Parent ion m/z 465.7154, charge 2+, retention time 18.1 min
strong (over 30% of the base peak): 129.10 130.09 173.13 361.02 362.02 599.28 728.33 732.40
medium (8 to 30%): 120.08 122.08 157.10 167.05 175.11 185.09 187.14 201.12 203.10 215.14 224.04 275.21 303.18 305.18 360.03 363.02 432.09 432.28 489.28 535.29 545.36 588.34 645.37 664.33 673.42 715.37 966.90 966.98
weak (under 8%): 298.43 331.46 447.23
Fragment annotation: 305.18: y3 | 599.28: y5 | 728.33: y6 | 203.10: b2 | 129.10: y1-H2O | 130.09: y1-NH3 | 535.29: y5-CH4SO | 664.33: y6-CH4SO | 185.09: b2-H2O | 175.11: a2 | 120.08: imm F
Proposed sequence: TTEFM(+15.99)TGK
Confidence in the match: 90%
Molecular formula: C39H63N9O15S
Mass error: -0.2 ppm
Cleavages seen: 3 of 7
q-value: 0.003
Protein's organism: Spironucleus salmonicida
Stretches of unproven order: F4-M5, T6-K8

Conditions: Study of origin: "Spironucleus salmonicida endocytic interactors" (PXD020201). The sample comes from Spironucleus salmonicida. Native anti-HA co-immunoprecipitation from wild-type and HA-CHC transgenic S. salmonicida trophozoites without cross-linking; SDS-PAGE, Instant blue staining, in-gel trypsin digestion; label-free LC-MS/MS on Orbitrap Fusion Lumos; Scaffold spectral-count filtering. Sample details: extract: native anti-HA co-immunoprecipitation eluate. enzyme=trypsin. Mass spectrometer: Orbitrap Fusion Lumos.